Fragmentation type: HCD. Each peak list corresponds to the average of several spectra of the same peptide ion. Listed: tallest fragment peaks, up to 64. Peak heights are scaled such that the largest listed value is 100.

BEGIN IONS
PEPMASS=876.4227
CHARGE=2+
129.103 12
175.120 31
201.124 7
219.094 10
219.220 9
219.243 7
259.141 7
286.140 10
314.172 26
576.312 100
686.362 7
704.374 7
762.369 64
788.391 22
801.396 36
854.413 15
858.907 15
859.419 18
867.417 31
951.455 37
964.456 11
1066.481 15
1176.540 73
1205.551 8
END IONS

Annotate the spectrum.
175.120 [y1+] | 201.124 [a2+] | 259.141 [y2-NH3+] | 286.140 [b3+] | 576.312 [y5+] | 686.362 [b6+] | 762.369 [y13++] | 788.391 [y7+] | 801.396 [b7+] | 867.417 [prec-H2O++] | 951.455 [y8+] | 964.456 [b8+] | 1066.481 [y9+] | 1176.540 [b10+] | 1205.551 [y10-NH3+]

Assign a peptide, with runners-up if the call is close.
VEGMLRDYPDTQATR
Assignment confidence: 0.99

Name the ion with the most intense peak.
Peak m/z 576.312 -> y5+: the last 5 residues (TQATR), charge 1+.

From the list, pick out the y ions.
y1, y5, y7, y8, y9 and y13.